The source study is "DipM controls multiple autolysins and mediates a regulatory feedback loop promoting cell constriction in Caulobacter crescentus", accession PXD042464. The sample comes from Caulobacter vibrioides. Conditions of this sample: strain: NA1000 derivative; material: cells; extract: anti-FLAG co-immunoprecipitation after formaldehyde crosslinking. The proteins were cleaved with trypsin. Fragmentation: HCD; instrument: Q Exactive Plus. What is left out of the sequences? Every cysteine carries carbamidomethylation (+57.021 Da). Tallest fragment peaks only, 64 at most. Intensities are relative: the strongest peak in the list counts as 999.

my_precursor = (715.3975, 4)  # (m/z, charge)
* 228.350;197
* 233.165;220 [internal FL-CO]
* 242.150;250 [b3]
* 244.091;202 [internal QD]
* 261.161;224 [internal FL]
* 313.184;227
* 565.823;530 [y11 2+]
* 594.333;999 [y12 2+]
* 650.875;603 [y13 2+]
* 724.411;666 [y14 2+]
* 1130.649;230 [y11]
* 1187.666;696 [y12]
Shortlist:
1. AGLQDPSKPIGSFLFLGPTGVGKTELTK, low